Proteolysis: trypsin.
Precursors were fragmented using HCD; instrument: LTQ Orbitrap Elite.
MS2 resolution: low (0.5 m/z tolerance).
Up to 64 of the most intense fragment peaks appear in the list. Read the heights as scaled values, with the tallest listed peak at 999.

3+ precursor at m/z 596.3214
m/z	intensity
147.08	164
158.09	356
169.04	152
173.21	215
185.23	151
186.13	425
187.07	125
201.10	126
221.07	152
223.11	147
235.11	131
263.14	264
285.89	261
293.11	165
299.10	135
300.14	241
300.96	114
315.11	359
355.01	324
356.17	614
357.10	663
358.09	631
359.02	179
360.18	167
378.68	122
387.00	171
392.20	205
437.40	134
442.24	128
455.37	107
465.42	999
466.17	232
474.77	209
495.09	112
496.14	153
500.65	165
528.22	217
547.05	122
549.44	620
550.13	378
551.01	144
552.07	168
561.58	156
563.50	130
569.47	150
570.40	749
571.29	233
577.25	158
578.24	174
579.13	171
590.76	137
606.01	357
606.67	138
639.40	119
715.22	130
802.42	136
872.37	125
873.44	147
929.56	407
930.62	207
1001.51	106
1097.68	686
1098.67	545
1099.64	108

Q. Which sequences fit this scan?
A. NAEYVIPAPFDPRVAK, high, 99%

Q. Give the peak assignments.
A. y1 147.08, y5 570.40, y5^2 285.89, y8 929.56, y8^2 465.42, y10 1097.68, y10^2 549.44, y11^2 606.01, b2 186.13, b3 315.11, b5 577.25, b10^2 552.07, y4-H2O 455.37, a2 158.09, y5 isotope 571.29, y8 isotope 930.62, y10 isotope 1098.67